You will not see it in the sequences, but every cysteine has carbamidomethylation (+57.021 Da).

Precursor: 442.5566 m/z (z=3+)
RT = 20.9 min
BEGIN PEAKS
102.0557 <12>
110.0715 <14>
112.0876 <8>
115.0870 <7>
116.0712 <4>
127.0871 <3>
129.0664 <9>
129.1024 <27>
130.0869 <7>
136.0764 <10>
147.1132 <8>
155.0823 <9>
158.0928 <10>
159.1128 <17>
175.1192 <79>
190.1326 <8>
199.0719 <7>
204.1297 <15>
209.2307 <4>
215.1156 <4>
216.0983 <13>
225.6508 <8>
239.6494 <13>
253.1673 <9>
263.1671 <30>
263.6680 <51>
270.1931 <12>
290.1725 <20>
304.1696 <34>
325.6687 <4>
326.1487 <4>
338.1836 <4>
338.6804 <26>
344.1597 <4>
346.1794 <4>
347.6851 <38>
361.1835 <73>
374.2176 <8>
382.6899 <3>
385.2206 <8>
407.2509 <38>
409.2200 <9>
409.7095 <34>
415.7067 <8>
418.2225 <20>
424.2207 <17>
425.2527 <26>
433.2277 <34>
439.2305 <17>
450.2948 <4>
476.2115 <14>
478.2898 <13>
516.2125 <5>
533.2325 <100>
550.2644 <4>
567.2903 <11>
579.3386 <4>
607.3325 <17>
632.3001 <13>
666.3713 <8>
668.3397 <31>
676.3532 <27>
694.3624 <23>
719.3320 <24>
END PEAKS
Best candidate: LRHAESVGDGER
How sure: confident, 99%
Alternatives: n/a
Modifications: none
Formula: C53H88N20O20
Mass error: -0.3 ppm
Intensity explained: 56%
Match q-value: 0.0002
From protein: Alpha-2-macroglobulin receptor-associated protein (LRPAP1, P30533)
Stretches of unproven order: L1-R2, G10-E11
Fragment annotation: 175.1192 = y1, 361.1835 = y3, 476.2115 = y4, 533.2325 = y5, 632.3001 = y6, 719.3320 = y7, 270.1931 = b2, 407.2509 = b3, 204.1297 = b3 2+, 478.2898 = b4, 239.6494 = b4 2+, 607.3325 = b5, 304.1696 = b5 2+, 694.3624 = b6, 347.6851 = b6 2+, 158.0928 = y1-NH3, 344.1597 = y3-NH3, 253.1673 = b2-NH3, 127.0871 = b2-NH3 2+, 676.3532 = b6-H2O, 338.6804 = b6-H2O 2+, 450.2948 = a4, 579.3386 = a5, 666.3713 = a6, 102.0557 = Imm-E, 110.0715 = Imm-H, 112.0876 = Imm-R-NH3

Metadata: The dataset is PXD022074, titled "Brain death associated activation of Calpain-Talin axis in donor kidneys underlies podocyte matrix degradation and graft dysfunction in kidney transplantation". The biological source of the sample is Homo sapiens. Sample details: run type: fraction series; material: kidney cortex biopsy, pooled; fraction: gel slice 15. The protease used was trypsin. The spectra were recorded on Q Exactive HF.